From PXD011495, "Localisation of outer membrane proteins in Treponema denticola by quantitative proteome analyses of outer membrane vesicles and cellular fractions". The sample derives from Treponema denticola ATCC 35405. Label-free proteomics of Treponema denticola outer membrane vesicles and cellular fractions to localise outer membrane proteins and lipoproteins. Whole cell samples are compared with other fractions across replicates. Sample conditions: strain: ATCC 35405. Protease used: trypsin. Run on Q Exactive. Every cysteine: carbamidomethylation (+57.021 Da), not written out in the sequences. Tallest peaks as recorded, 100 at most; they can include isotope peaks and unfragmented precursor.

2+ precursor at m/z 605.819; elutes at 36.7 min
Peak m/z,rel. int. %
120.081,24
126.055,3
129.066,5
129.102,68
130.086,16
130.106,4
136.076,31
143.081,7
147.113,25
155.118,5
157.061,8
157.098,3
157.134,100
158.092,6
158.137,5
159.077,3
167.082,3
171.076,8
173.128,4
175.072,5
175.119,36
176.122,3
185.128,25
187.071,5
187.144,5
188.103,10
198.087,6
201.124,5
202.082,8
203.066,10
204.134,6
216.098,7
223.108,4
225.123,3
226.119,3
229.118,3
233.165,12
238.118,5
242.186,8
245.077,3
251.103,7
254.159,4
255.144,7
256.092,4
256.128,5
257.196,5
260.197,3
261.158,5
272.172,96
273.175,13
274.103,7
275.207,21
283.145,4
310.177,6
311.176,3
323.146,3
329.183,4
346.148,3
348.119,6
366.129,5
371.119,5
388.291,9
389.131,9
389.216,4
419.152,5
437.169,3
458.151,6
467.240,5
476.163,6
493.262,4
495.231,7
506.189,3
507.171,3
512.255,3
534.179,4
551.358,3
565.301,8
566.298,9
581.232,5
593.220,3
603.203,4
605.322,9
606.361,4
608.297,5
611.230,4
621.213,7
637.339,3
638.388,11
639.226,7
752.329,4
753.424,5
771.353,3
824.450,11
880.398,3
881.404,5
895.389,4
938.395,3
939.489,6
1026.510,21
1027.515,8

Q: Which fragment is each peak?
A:
- y1 +K, 147.11
- y2 +K, 275.21
- y3 +I, 388.29
- y4 +Y, 551.36
- y5 +S, 638.39
- y7 +AD, 824.45
- y9 +SD, 1026.51
- b2 +AL, 185.13
- y1-H2O, 129.10
- y1-NH3, 130.09
- y2-H2O, 257.20
- a2, 157.13
- int. SDA-H2O, 256.09
- int. SDA, 274.10
- int. DSY-H2O, 348.12
- int. DSY, 366.13
- int. SDAD, 389.13
- int. ADSY, 437.17
- imm Y, 136.08
- y1-H2O 13C, 130.11
- a2 13C, 158.14
- y9 13C, 1027.52

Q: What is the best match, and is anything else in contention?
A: ALSDADSYIKK, 0.99

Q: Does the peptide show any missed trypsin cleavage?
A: Missed sites: 1, after K10.

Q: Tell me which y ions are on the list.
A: y1, y2, y3, y4, y5, y7 and y9.

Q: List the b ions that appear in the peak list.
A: b2.

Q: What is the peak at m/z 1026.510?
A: For m/z 1026.510, the assignment is y9: the last 9 residues (SDADSYIKK), charge 1+.